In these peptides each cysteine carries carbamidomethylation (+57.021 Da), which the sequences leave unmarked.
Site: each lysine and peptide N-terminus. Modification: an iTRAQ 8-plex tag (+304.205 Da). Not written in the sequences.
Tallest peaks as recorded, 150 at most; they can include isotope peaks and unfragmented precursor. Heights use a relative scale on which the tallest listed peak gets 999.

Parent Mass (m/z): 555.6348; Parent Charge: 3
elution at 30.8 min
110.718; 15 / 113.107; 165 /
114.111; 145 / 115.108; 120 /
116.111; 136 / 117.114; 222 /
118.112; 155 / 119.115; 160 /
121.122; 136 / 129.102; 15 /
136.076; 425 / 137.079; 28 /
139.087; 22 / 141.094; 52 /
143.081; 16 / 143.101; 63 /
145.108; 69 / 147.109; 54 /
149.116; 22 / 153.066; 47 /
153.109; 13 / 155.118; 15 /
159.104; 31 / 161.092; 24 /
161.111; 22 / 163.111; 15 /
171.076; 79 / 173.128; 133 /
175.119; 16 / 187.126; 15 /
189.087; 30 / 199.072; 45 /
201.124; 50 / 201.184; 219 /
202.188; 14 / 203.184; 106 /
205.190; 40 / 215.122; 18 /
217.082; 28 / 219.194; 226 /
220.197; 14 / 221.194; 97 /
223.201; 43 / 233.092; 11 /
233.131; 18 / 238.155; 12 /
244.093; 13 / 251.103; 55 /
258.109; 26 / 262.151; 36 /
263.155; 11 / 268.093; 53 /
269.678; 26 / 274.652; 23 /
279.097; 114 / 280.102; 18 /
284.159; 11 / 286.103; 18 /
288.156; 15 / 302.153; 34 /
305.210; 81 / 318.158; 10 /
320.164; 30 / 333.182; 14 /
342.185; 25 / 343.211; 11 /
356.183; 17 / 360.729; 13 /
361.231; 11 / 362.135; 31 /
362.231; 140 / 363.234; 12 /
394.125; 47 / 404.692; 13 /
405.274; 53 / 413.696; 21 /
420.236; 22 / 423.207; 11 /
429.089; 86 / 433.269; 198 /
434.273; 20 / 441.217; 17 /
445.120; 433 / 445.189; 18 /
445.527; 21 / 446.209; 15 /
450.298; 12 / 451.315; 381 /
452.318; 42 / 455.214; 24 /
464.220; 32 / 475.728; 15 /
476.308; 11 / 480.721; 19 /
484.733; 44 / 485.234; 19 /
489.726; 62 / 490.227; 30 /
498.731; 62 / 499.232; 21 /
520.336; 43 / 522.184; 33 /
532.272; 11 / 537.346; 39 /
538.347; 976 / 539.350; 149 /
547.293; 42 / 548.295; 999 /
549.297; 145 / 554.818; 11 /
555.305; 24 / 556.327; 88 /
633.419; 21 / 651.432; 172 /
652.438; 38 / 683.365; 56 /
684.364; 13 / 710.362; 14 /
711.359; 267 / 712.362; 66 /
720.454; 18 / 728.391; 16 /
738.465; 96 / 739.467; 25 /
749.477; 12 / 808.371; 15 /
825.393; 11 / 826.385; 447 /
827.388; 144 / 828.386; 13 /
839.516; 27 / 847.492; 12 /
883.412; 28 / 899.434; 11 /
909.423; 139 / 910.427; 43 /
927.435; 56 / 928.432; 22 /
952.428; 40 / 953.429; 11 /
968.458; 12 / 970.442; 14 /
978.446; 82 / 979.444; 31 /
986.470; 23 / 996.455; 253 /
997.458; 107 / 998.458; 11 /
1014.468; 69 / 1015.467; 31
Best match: GADYDTSLSK
Certainty: very strong, 99%
Formula: C58[13C]14H117N17[15N]2O25
Precursor error: -3.2 ppm
Matched intensity: 71%
Bonds covered: 9 of 9
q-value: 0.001
From protein: E1A-binding protein p400 (Ep400, A0A0G2JU09)
Residues: 1798-1807
Observed mass: 1663.883 Da
Stretches of unproven order: none
Fragment matches: 548.295 (b3), 538.347 (y2), 826.385 (b5), 136.076 (imm(Y)), 451.315 (y1), 711.359 (b4), 996.455 (b7-H2O), 117.114 (reporter ion), 433.269 (b2), 651.432 (y3), 113.107 (reporter ion), 119.115 (reporter ion), 118.112 (reporter ion), 539.350 (y2 iso1), 549.297 (b3 iso1), 114.111 (reporter ion), 827.388 (b5 iso1), 362.231 (b1), 909.423 (b6-H2O), 121.122 (reporter ion), 116.111 (reporter ion), 173.128 (int SL-CO), 115.108 (reporter ion), 279.097 (int DY), 997.458 (b7-H2O iso1), 738.465 (y4), 305.210 (tag ion), 171.076 (int TS-H2O), 1014.468 (b7), 712.362 (b4 iso1), 683.365 (a4), 927.435 (b6), 251.103 (int DY-CO), 405.274 (a2), 201.124 (int SL), 394.125 (int DYD), 199.072 (int DT-H2O), 910.427 (b6-H2O iso1), 520.336 (y2-H2O), 452.318 (y1 iso1), 652.438 (y3 iso1), 1015.467 (b7 iso1), 189.087 (int TS), 217.082 (int DT), 137.079 (imm(Y) iso1), 839.516 (y5), 269.678 (y2 2+), 739.467 (y4 iso1), 161.092 (int TS-CO), 986.470 (a7), 928.432 (b6 iso1), 633.419 (y3-H2O), 434.273 (b2 iso1), 720.454 (y4-H2O), 280.102 (int DY iso1), 808.371 (b5-H2O), 288.156 (int SLS), 828.386 (b5 iso2), 360.729 (y4-H2O 2+), 684.364 (a4 iso1), 363.234 (b1 iso1), 899.434 (a6), 998.458 (b7-H2O iso2), 361.231 (y4-H2O 2+ iso1)

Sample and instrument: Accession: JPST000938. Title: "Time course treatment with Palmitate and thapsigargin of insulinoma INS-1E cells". The specimen is from Rattus rattus. The sample: material: INS-1E insulinoma cells; strain: INS-1E. The protease used was trypsin. Note that the data were acquired on LTQ Orbitrap Velos with HCD fragmentation.